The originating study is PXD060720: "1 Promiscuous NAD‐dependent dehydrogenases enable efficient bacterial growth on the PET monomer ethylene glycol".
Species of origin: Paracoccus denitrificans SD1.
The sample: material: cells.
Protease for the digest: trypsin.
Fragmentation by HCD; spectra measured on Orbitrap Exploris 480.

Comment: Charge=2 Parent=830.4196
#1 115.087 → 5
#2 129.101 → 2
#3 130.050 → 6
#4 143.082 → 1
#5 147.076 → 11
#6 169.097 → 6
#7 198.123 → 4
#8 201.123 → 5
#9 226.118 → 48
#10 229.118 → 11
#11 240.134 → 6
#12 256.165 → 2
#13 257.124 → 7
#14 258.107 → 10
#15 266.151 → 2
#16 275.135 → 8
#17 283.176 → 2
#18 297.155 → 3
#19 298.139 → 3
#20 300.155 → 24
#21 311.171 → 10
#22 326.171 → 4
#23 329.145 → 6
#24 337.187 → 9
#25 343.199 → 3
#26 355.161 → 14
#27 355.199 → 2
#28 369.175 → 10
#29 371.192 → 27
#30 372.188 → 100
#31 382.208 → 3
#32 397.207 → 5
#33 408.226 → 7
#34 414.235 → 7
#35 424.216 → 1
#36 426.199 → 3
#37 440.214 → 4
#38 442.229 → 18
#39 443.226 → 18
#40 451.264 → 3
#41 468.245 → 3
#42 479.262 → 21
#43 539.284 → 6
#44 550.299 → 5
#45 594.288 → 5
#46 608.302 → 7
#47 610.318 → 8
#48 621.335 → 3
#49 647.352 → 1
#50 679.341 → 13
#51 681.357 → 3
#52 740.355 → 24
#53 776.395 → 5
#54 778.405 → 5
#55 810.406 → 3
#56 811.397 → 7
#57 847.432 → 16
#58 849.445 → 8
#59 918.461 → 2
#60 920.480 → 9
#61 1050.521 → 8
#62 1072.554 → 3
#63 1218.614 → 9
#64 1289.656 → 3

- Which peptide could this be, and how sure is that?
    DLAAAPAPAAAPAEAPQQ, secure

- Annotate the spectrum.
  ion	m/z
int AA-CO	115.087
y1-NH3	130.050
int AA	143.082
y1	147.076
int AP	169.097
int PQ-CO	198.123
a2	201.123
int PQ	226.118
b2	229.118
int AAP	240.134
int LAA	256.165
y2-H2O	257.124
y2-NH3	258.107
int PAP	266.151
y2	275.135
int APQ	297.155
int PAE	298.139
b3	300.155
int AAAP	311.171
int APAP	337.187
a4	343.199
y3-NH3	355.161
int APAE	369.175
b4	371.192
y3	372.188
int PAPAA	408.226
a5	414.235
b5-H2O	424.216
y4-NH3	426.199
b5	442.229
y4	443.226
int PAPAAA	479.262
b6	539.284
int PAEAPQ	594.288
b7	610.318
y7	740.355
b9	778.405
y8	811.397
b10	849.445
b11	920.480
y11	1050.521
y13	1218.614
y14	1289.656

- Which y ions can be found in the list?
  y1, y2, y3, y4, y7, y8, y11, y13 and y14.

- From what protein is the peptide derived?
  Invasion associated locus B family protein (Pden_1381, A1B1T8), residues 245 to 262.

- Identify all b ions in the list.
  b2, b3, b4, b5, b6, b7, b9, b10 and b11.

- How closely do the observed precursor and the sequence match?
  Error in ppm: -1.1 (calculated m/z 830.4205).